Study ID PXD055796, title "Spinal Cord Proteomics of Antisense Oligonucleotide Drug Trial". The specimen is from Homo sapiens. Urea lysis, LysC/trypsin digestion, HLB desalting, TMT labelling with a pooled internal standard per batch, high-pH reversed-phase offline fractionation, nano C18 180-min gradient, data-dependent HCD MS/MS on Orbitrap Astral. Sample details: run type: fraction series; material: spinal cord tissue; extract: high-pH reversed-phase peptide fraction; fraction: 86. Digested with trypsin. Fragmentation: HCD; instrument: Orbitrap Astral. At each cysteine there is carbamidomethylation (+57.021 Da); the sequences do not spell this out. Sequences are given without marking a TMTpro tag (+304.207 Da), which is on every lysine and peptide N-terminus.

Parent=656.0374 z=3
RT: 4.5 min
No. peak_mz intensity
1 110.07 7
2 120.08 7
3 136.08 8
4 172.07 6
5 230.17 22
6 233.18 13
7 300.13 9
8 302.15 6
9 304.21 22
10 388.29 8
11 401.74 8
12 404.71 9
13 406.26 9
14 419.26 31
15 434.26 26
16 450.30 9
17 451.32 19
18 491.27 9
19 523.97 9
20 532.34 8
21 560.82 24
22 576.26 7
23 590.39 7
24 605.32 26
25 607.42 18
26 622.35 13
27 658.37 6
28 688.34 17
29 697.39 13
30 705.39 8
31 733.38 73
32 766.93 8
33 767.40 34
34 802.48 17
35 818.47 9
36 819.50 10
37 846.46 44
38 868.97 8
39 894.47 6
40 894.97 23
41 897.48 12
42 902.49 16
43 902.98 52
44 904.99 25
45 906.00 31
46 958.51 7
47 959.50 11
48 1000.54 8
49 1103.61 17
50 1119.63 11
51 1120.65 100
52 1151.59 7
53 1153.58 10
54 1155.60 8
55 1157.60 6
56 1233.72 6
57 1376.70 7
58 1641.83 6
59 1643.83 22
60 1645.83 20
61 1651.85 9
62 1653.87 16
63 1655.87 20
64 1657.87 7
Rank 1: EGNQIPGFPDRK
How sure: near certain
Modifications: only the fixed ones; Formula: C75[13C]14H142N20[15N]4O25; Precursor error: -1.3 ppm; Bond coverage: 9 of 11; Observed mass: 1965.090 Da; Order taken from the database: P6-G7, P9-D10
What each peak is:
- y7, 1120.65
- b4, 733.38
- b5, 846.46
- b3, 605.32
- b1, 434.26
- y7++, 560.82
- y2++, 304.21
- y1, 451.32
- y2, 607.42
- y4-NH3, 802.48
- y7-NH3, 1103.61
- y4, 819.50
- b2, 491.27
- a5, 818.47
- internal-GNQ, 300.13
- a1, 406.26
- y11++, 766.93
- b7, 1000.54
- y4-NH3++, 401.74
- y2-NH3, 590.39
- Imm-F, 120.08
- internal-GN, 172.07
- y8, 1233.72
- internal-PGF, 302.15